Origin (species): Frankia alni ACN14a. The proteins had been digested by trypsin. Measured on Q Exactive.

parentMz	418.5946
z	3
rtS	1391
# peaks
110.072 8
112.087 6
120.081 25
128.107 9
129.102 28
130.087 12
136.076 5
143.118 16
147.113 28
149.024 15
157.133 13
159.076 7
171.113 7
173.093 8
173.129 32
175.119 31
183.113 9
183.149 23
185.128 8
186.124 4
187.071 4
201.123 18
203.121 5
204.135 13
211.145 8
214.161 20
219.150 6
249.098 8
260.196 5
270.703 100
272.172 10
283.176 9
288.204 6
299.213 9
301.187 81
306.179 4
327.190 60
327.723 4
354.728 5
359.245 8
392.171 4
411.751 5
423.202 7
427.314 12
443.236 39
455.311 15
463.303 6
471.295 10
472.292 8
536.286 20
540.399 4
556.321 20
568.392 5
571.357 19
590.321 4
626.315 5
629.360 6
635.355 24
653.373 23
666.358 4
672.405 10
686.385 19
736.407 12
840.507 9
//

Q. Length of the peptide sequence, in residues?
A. Peptide length = 13 residues.

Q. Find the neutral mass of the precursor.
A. 1252.762 Da = 3 × (m/z − 1.00728).

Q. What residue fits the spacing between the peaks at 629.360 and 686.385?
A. The spacing comes out at 57.025. That corresponds to glycine (G), residue mass 57.021.

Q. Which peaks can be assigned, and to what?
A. 147.113 is y1; 204.135 is y2; 301.187 is y3; 471.295 is y5; 629.360 is y7; 686.385 is y8; 455.311 is b4; 568.392 is b5; 840.507 is b9; 129.102 is y1-H2O; 130.087 is y1-NH3; 186.124 is y2-H2O; 283.176 is y3-H2O; 306.179 is y7-H2O²⁺; 219.150 is b4-H2O²⁺; 411.751 is b9-H2O²⁺; 427.314 is a4; 540.399 is a5; 112.087 is imm(R-NH3)

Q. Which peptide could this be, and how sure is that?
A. RKGLLGGTGLPGK - 0.99

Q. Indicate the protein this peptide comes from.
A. DNA gyrase subunit B (gyrB, Q0RUP2), residues 411 to 423.

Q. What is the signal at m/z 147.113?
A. Ion y1 is the peak at m/z 147.113: the last residue (K), charge 1+.

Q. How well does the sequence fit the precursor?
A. Theory gives m/z 418.5945; the error is then +0.3 ppm.